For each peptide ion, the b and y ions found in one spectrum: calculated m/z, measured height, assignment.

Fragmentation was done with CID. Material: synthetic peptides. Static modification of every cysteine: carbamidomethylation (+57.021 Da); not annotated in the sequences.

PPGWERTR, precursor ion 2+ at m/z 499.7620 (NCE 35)
moz 175.12; ab 40; ann y1
moz 195.11; ab 20; ann b2
moz 276.17; ab 60; ann y2
moz 402.71; ab 610; ann y6^2
moz 412.71; ab 30; ann b7^2
moz 432.27; ab 160; ann y3
moz 438.21; ab 30; ann b4
moz 451.24; ab 1000; ann y7^2
moz 561.31; ab 20; ann y4
moz 567.26; ab 120; ann b5
moz 723.36; ab 30; ann b6
moz 747.39; ab 20; ann y5
moz 804.41; ab 80; ann y6
moz 824.40; ab 50; ann b7
moz 901.46; ab 70; ann y7

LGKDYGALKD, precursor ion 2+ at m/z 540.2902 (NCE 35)
moz 262.14; ab 170; ann y2
moz 299.21; ab 40; ann b3
moz 375.22; ab 90; ann y3
moz 409.72; ab 20; ann b8^2
moz 414.23; ab 260; ann b4
moz 446.26; ab 60; ann y4
moz 455.24; ab 450; ann y8^2
moz 473.77; ab 520; ann b9^2
moz 483.75; ab 550; ann y9^2
moz 503.28; ab 190; ann y5
moz 577.30; ab 80; ann b5
moz 634.32; ab 50; ann b6
moz 666.35; ab 370; ann y6
moz 705.36; ab 250; ann b7
moz 781.37; ab 290; ann y7
moz 818.44; ab 1000; ann b8
moz 909.47; ab 40; ann y8
moz 946.54; ab 30; ann b9
moz 966.49; ab 80; ann y9

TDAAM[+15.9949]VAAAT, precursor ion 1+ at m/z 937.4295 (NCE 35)
moz 432.25; ab 10; ann y5
moz 506.19; ab 20; ann b5
moz 579.28; ab 10; ann y6
moz 605.26; ab 90; ann b6
moz 676.30; ab 140; ann b7
moz 747.33; ab 430; ann b8
moz 818.37; ab 1000; ann b9
moz 836.38; ab 10; ann y9

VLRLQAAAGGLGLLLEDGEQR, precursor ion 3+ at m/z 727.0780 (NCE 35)
moz 303.18; ab 100; ann y2
moz 369.26; ab 10; ann b3
moz 432.22; ab 90; ann y3
moz 469.28; ab 20; ann b10^2
moz 480.24; ab 20; ann y8^2
moz 482.34; ab 10; ann b4
moz 489.24; ab 240; ann y4
moz 525.82; ab 50; ann b11^2
moz 536.79; ab 20; ann y9^2
moz 554.34; ab 130; ann b12^2
moz 565.30; ab 20; ann y10^2
moz 604.27; ab 350; ann y5
moz 610.88; ab 460; ann b13^2
moz 650.35; ab 20; ann y12^2
moz 667.42; ab 1000; ann b14^2
moz 681.44; ab 10; ann b6
moz 714.38; ab 10; ann y14^2
moz 733.31; ab 180; ann y6
moz 752.48; ab 30; ann b7
moz 788.48; ab 540; ann b16^2
moz 823.51; ab 20; ann b8
moz 846.40; ab 770; ann y7
moz 874.51; ab 220; ann b18^2
moz 937.56; ab 30; ann b10
moz 939.03; ab 250; ann b19^2
moz 959.48; ab 160; ann y8
moz 1003.06; ab 210; ann b20^2
moz 1050.64; ab 40; ann b11
moz 1072.56; ab 30; ann y9
moz 1107.66; ab 30; ann b12
moz 1129.58; ab 40; ann y10
moz 1220.75; ab 30; ann b13

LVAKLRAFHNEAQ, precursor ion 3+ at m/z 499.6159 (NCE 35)
moz 147.08; ab 30; ann y1
moz 213.16; ab 30; ann b2
moz 218.11; ab 20; ann y2
moz 299.63; ab 30; ann y5^2
moz 461.20; ab 10; ann y4
moz 518.82; ab 60; ann b9^2
moz 543.28; ab 90; ann y9^2
moz 575.85; ab 40; ann b10^2
moz 607.33; ab 10; ann y10^2
moz 640.37; ab 240; ann b11^2
moz 642.84; ab 420; ann y11^2
moz 675.89; ab 1000; ann b12^2
moz 692.38; ab 20; ann y12^2

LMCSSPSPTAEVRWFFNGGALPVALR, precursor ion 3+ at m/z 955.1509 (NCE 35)
moz 405.16; ab 30; ann b3
moz 555.36; ab 60; ann y5
moz 579.23; ab 30; ann b5
moz 668.45; ab 30; ann y6
moz 708.83; ab 10; ann b13^2
moz 724.40; ab 10; ann y13^2
moz 739.48; ab 30; ann y7
moz 763.31; ab 30; ann b7
moz 796.50; ab 30; ann y8
moz 802.45; ab 60; ann y14^2
moz 851.98; ab 80; ann y15^2
moz 853.53; ab 90; ann y9
moz 875.41; ab 50; ann b15^2
moz 916.50; ab 60; ann y16^2
moz 967.57; ab 60; ann y10
moz 1002.54; ab 10; ann y18^2
moz 1005.96; ab 20; ann b17^2
moz 1032.45; ab 10; ann b10
moz 1034.47; ab 30; ann b18^2
moz 1051.07; ab 110; ann y19^2
moz 1062.99; ab 30; ann b19^2
moz 1094.59; ab 60; ann y20^2
moz 1098.50; ab 20; ann b20^2
moz 1114.64; ab 70; ann y11
moz 1143.11; ab 1000; ann y21^2
moz 1155.05; ab 100; ann b21^2
moz 1161.49; ab 20; ann b11
moz 1186.63; ab 190; ann y22^2
moz 1203.57; ab 10; ann b22^2
moz 1230.15; ab 250; ann y23^2
moz 1253.11; ab 10; ann b23^2
moz 1260.56; ab 20; ann b12
moz 1261.71; ab 30; ann y12
moz 1310.16; ab 200; ann y24^2

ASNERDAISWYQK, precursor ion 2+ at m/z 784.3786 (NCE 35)
moz 275.17; ab 110; ann y2
moz 402.16; ab 30; ann b4
moz 429.21; ab 10; ann b8^2
moz 438.23; ab 310; ann y3
moz 472.73; ab 20; ann b9^2
moz 558.26; ab 80; ann b5
moz 565.76; ab 50; ann b10^2
moz 583.80; ab 110; ann y9^2
moz 624.31; ab 240; ann y4
moz 647.30; ab 30; ann b11^2
moz 648.32; ab 40; ann y10^2
moz 673.29; ab 400; ann b6
moz 705.34; ab 90; ann y11^2
moz 711.35; ab 700; ann y5
moz 744.33; ab 180; ann b7
moz 748.86; ab 90; ann y12^2
moz 824.43; ab 100; ann y6
moz 857.41; ab 1000; ann b8
moz 895.47; ab 280; ann y7
moz 944.44; ab 410; ann b9
moz 1010.49; ab 100; ann y8
moz 1130.52; ab 730; ann b10
moz 1166.60; ab 50; ann y9
moz 1293.59; ab 630; ann b11
moz 1295.64; ab 40; ann y10
moz 1421.64; ab 350; ann b12

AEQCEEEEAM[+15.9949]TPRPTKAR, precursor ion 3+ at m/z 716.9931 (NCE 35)
moz 329.15; ab 75; ann b3
moz 413.26; ab 75; ann y7^2
moz 463.78; ab 200; ann y8^2
moz 489.18; ab 62; ann b4
moz 537.30; ab 150; ann y9^2
moz 572.82; ab 425; ann y10^2
moz 618.22; ab 88; ann b5
moz 637.34; ab 400; ann y11^2
moz 701.86; ab 613; ann y12^2
moz 747.26; ab 75; ann b6
moz 766.38; ab 650; ann y13^2
moz 789.31; ab 25; ann b13^2
moz 830.90; ab 550; ann y14^2
moz 876.30; ab 50; ann b7
moz 888.36; ab 25; ann b15^2
moz 910.92; ab 1000; ann y15^2
moz 974.95; ab 313; ann y16^2
moz 1005.35; ab 50; ann b8
moz 1076.38; ab 38; ann b9
moz 1223.42; ab 38; ann b10

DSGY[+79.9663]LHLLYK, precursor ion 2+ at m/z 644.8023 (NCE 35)
moz 260.09; ab 40; ann b3
moz 310.18; ab 180; ann y2
moz 423.26; ab 210; ann y3
moz 433.68; ab 10; ann b7^2
moz 490.22; ab 30; ann b8^2
moz 503.12; ab 230; ann b4
moz 515.26; ab 130; ann y7^2
moz 536.34; ab 170; ann y4
moz 543.77; ab 560; ann y8^2
moz 571.75; ab 70; ann b9^2
moz 587.29; ab 940; ann y9^2
moz 616.20; ab 1000; ann b5
moz 673.40; ab 270; ann y5
moz 753.26; ab 110; ann b6
moz 786.49; ab 370; ann y6
moz 866.34; ab 210; ann b7
moz 979.43; ab 260; ann b8
moz 1029.52; ab 90; ann y7
moz 1086.54; ab 130; ann y8
moz 1142.49; ab 260; ann b9

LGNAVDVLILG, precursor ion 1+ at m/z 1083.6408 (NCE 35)
moz 455.26; ab 10; ann b5
moz 570.29; ab 40; ann b6
moz 669.36; ab 50; ann b7
moz 782.44; ab 230; ann b8
moz 895.52; ab 680; ann b9
moz 970.56; ab 20; ann y10
moz 1008.61; ab 1000; ann b10

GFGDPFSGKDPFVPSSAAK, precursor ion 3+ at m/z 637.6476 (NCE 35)
moz 205.10; ab 60; ann b2
moz 262.12; ab 40; ann b3
moz 280.66; ab 80; ann y6^2
moz 330.19; ab 30; ann y7^2
moz 376.22; ab 20; ann y4
moz 377.15; ab 190; ann b4
moz 452.25; ab 250; ann y9^2
moz 463.25; ab 20; ann y5
moz 474.20; ab 30; ann b5
moz 504.72; ab 90; ann b10^2
moz 509.76; ab 40; ann y10^2
moz 553.25; ab 50; ann b11^2
moz 560.30; ab 990; ann y6
moz 573.81; ab 30; ann y11^2
moz 602.32; ab 90; ann y12^2
moz 621.27; ab 60; ann b6
moz 626.79; ab 110; ann b12^2
moz 645.84; ab 40; ann y13^2
moz 659.37; ab 180; ann y7
moz 676.32; ab 660; ann b13^2
moz 708.30; ab 50; ann b7
moz 719.37; ab 50; ann y14^2
moz 724.85; ab 20; ann b14^2
moz 765.32; ab 30; ann b8
moz 768.36; ab 1000; ann b15^2
moz 806.44; ab 70; ann y8
moz 811.88; ab 10; ann b16^2
moz 825.41; ab 60; ann y16^2
moz 847.40; ab 10; ann b17^2
moz 853.92; ab 490; ann y17^2
moz 882.92; ab 20; ann b18^2
moz 893.42; ab 30; ann b9
moz 903.49; ab 90; ann y9
moz 1008.44; ab 80; ann b10
moz 1018.52; ab 20; ann y10
moz 1252.56; ab 10; ann b12
moz 1351.63; ab 30; ann b13

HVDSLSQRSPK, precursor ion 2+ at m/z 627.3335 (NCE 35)
moz 237.13; ab 280; ann b2
moz 244.17; ab 40; ann y2
moz 331.20; ab 80; ann y3
moz 352.16; ab 160; ann b3
moz 439.19; ab 80; ann b4
moz 451.76; ab 90; ann y8^2
moz 487.30; ab 110; ann y4
moz 505.75; ab 80; ann b9^2
moz 509.27; ab 130; ann y9^2
moz 552.28; ab 120; ann b5
moz 554.28; ab 270; ann b10^2
moz 558.80; ab 150; ann y10^2
moz 615.36; ab 110; ann y5
moz 639.31; ab 40; ann b6
moz 702.39; ab 190; ann y6
moz 767.37; ab 100; ann b7
moz 815.47; ab 70; ann y7
moz 902.51; ab 580; ann y8
moz 923.47; ab 80; ann b8
moz 1010.50; ab 150; ann b9
moz 1017.53; ab 1000; ann y9
moz 1107.55; ab 30; ann b10
moz 1116.60; ab 110; ann y10

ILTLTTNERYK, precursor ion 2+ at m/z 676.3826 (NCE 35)
moz 227.18; ab 80; ann b2
moz 310.18; ab 170; ann y2
moz 328.22; ab 120; ann b3
moz 441.31; ab 20; ann b4
moz 456.23; ab 90; ann y7^2
moz 466.28; ab 150; ann y3
moz 512.77; ab 170; ann y8^2
moz 521.80; ab 10; ann b9^2
moz 542.35; ab 30; ann b5
moz 563.30; ab 1000; ann y9^2
moz 595.32; ab 70; ann y4
moz 603.33; ab 30; ann b10^2
moz 619.84; ab 280; ann y10^2
moz 643.40; ab 20; ann b6
moz 709.36; ab 150; ann y5
moz 810.41; ab 400; ann y6
moz 886.49; ab 50; ann b8
moz 911.46; ab 680; ann y7
moz 1024.54; ab 240; ann y8
moz 1042.59; ab 90; ann b9
moz 1125.59; ab 390; ann y9
moz 1205.65; ab 100; ann b10